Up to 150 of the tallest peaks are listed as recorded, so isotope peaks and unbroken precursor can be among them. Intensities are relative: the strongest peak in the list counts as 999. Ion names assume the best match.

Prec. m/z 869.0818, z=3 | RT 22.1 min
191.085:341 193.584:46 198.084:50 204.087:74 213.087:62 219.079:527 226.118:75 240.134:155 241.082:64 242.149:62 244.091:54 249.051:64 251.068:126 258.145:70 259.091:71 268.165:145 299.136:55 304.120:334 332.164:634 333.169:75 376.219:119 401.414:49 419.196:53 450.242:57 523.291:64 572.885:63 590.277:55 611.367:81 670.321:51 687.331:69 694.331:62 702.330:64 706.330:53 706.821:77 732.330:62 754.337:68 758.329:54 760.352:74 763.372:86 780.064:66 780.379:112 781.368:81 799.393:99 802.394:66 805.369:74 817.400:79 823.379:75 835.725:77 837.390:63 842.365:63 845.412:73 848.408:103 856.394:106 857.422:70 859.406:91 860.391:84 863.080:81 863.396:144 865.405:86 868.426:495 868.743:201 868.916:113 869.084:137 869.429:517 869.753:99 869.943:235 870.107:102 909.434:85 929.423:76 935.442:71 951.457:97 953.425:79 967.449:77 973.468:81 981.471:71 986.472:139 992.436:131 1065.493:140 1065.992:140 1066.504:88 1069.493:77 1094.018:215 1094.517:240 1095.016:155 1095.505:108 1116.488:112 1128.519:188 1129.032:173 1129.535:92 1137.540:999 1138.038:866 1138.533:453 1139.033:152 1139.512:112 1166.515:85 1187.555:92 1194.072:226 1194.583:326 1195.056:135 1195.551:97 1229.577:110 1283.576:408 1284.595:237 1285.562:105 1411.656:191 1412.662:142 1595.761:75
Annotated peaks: 376.219 -> y3 | 523.291 -> y4 | 780.379 -> y6 | 909.434 -> y7 | 1139.512 -> y9 | 1283.576 -> y11 | 1411.656 -> y12 | 706.330 -> y12^2 | 1595.761 -> y14 | 986.472 -> y18^2 | 1065.493 -> y20^2 | 1094.018 -> y21^2 | 1137.540 -> y22^2 | 1194.072 -> y23^2 | 1229.577 -> y24^2 | 219.079 -> b2 | 332.164 -> b3 | 419.196 -> b4 | 258.145 -> y2-NH3 | 763.372 -> y6-NH3 | 1128.519 -> y22-H2O^2 | 268.165 -> b3-CH4SO | 992.436 -> b11-H2O | 191.085 -> a2 | 863.080 -> precursor-H2O^3 | 863.396 -> precursor-NH3^3 | 241.082 -> int(EE-H2O) | 259.091 -> int(EE) | 333.169 -> b3 13C | 1065.992 -> y20^2 13C | 1094.517 -> y21^2 13C | 1095.016 -> y21^2 13C2 | 1138.038 -> y22^2 13C | 1138.533 -> y22^2 13C2 | 1139.033 -> y22^2 13C3 | 1194.583 -> y23^2 13C | 1412.662 -> y12 13C
Top candidate: M(ox)AISGGTSSTTALKGSTEEEQFTQK
Assignment confidence: 0.99
Mods: oxidation on M1
Precursor error: +0.4 ppm
Intensity explained: 53%
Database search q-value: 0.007
Source protein: isocitrate lyase (PMEA_00025214, A0AAU9XKU0)
Neutral mass: 2604.224 Da
Termini: one end was not made by the enzyme

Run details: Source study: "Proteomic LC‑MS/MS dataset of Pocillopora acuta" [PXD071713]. Organism of origin: Pocillopora acuta. The sample: material: whole larvae (pool of 10); time: planula larva. Proteolysis: trypsin. The peptide ions were fragmented by HCD; the mass spectrometer was Q Exactive HF.